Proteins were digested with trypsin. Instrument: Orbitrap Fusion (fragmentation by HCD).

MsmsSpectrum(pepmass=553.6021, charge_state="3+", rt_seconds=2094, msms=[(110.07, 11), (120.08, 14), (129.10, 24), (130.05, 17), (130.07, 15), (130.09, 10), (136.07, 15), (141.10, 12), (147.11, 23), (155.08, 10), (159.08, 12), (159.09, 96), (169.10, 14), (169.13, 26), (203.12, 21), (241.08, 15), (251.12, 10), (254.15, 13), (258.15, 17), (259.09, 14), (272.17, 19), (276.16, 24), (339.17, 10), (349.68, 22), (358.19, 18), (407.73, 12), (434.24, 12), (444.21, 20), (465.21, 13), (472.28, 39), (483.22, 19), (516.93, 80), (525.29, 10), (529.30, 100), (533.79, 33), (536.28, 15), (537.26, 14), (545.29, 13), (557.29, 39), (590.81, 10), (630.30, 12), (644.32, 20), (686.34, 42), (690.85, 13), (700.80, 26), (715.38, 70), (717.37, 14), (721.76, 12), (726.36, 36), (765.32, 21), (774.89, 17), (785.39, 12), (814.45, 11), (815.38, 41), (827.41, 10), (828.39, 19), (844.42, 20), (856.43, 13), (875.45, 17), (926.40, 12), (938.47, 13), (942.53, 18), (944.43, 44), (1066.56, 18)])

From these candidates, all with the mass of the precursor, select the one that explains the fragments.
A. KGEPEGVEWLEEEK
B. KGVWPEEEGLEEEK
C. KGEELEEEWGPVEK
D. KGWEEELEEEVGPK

C

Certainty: 99%
Peak labels: 129.10 y1-H2O; 130.09 y1-NH3; 147.11 y1; 155.08 int GP; 159.09 Imm-W; 169.10 b2-NH3; 241.08 int EE-H2O; 254.15 int GPV; 258.15 y2-H2O; 259.09 int EE; 276.16 y2; 349.68 y6-NH3++; 358.19 y6++; 444.21 b4; 472.28 y4; 529.30 y5; 557.29 b5; 686.34 b6; 715.38 y6; 815.38 b7; 844.42 y7; 926.40 b8-H2O; 944.43 b8